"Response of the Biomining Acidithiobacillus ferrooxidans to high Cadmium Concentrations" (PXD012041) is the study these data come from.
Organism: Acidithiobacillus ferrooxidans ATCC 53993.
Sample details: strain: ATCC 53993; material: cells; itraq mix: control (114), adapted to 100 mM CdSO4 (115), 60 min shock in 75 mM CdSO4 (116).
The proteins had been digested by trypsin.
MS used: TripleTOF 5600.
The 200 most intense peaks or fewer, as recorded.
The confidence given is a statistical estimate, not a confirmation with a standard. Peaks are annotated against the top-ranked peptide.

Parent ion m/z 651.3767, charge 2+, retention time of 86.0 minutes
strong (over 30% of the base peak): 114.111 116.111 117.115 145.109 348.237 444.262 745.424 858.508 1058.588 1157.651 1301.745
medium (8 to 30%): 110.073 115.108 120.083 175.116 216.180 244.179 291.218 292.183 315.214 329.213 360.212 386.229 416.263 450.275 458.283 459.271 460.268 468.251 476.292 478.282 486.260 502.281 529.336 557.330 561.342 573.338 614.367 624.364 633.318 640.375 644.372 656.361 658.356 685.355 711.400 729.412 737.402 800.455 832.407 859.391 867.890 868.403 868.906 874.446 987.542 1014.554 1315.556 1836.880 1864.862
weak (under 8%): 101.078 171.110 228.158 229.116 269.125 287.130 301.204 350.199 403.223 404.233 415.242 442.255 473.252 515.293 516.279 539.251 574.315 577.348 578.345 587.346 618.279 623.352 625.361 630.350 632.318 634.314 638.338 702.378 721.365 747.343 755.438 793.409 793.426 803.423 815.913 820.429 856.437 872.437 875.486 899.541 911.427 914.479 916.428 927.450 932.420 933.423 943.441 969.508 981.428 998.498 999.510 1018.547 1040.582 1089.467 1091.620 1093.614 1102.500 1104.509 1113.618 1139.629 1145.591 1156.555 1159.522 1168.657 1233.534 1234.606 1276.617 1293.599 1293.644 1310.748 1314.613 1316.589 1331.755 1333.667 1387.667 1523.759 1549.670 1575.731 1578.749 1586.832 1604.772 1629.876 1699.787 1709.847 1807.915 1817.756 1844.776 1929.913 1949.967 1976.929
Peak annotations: 175.116 [y1]; 403.223 [y3]; 573.338 [y5]; 644.372 [y6]; 745.424 [y7]; 858.508 [y8]; 987.542 [y9]; 1058.588 [y10]; 244.179 [b1]; 315.214 [b2]; 444.262 [b3]; 557.330 [b4]; 729.412 [b6]; 800.455 [b7]; 899.541 [b8]; 287.130 [y2-NH3]; 1040.582 [y10-H2O]; 640.375 [b5-H2O]; 216.180 [a1]; 416.263 [a3]; 145.109 [whole tag]; 114.111 [reporter ion]; 115.108 [reporter ion]; 116.111 [reporter ion]; 117.115 [reporter ion]
Best candidate: (+144.10)-VAELTAAVVER (prob. 0.99)
Modified residues: an iTRAQ 4-plex tag on the N-terminus
Calculated monoisotopic mass: 1300.7473 Da
Share of listed intensity explained: 36%
Bond coverage: 9 of 10
Source protein: Glutamine--fructose-6-phosphate aminotransferase [isomerizing] (glmS, B7JB81)
Position in protein: 52-62